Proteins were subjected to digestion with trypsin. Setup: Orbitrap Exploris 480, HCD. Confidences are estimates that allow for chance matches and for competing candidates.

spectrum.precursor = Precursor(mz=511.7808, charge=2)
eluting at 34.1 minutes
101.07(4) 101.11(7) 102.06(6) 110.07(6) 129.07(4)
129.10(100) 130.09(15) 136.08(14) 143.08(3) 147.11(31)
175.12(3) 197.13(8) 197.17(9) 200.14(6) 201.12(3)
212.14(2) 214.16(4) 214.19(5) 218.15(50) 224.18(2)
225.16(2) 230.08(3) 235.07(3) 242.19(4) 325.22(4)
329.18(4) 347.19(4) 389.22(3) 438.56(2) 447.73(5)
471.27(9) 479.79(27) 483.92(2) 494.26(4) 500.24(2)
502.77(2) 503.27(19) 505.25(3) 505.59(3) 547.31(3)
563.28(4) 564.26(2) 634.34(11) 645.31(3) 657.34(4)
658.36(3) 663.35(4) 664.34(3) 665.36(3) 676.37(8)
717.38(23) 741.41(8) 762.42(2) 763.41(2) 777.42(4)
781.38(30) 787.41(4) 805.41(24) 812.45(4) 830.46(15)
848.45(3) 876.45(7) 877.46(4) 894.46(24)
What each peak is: 147.11 (y1), 218.15 (y2), 347.19 (y3), 547.31 (y5), 634.34 (y6), 781.38 (y7), 894.46 (y8), 447.73 (y8++), 242.19 (b2), 389.22 (b3), 563.28 (b5), 676.37 (b6), 805.41 (b7), 876.45 (b8), 129.10 (y1-H2O), 130.09 (y1-NH3), 200.14 (y2-H2O), 201.12 (y2-NH3), 329.18 (y3-H2O), 717.38 (y7-CH4SO), 830.46 (y8-CH4SO), 224.18 (b2-H2O), 225.16 (b2-NH3), 325.22 (b3-CH4SO), 658.36 (b6-H2O), 741.41 (b7-CH4SO), 787.41 (b7-H2O), 812.45 (b8-CH4SO), 101.11 (a1), 214.19 (a2), 848.45 (a8), 479.79 (parent-CH4SO++), 502.77 (parent-H2O++), 503.27 (parent-NH3++), 235.07 (int. M(ox)S), 102.06 (Imm-E)
Possible identities:
* KIM(ox)SSLEAK - confident
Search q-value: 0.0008; Precursor neutral mass: 1021.547 Da; Specificity: one end was not made by the enzyme